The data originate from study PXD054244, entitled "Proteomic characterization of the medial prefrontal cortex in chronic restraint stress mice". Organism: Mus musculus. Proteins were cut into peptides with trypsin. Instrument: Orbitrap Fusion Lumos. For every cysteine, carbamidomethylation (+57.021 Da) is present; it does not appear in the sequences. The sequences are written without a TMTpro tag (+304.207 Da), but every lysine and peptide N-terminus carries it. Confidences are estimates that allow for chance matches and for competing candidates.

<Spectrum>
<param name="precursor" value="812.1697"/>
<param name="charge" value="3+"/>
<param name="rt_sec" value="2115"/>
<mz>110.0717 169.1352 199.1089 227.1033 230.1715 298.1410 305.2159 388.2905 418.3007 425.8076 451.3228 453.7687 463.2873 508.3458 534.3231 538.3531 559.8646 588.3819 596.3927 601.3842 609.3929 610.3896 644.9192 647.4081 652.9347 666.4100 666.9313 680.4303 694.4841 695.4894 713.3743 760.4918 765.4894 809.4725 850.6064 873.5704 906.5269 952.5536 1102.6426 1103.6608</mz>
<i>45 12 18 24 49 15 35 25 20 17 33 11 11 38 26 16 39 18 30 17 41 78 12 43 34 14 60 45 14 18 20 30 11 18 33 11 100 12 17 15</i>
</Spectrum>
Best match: LKPGNTLPVPEATGK - almost certain
Theoretical neutral mass: 2433.4777 Da
Precursor error: +3.9 ppm
Bond coverage: 11 of 14
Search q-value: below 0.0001
From protein: Amphoterin-induced protein 1 (Amigo1, Q80ZD8)
Location: 456-470
Organism: Mus musculus
Neutral mass: 2433.487 Da
Order taken from the database: P3-N5, P8-V9
Ions assigned: y1 451.3228 | y2 508.3458 | y3 609.3929 | y4 680.4303 | y5 809.4725 | y6 906.5269 | y6++ 453.7687 | y8 1102.6426 | b1 418.3007 | b2 850.6064 | b2++ 425.8076 | b5++ 559.8646 | b6++ 610.3896 | b7++ 666.9313 | b6-H2O++ 601.3842 | PE-CO internal 199.1089 | PE internal 227.1033 | PEA internal 298.1410 | tag ion 305.2159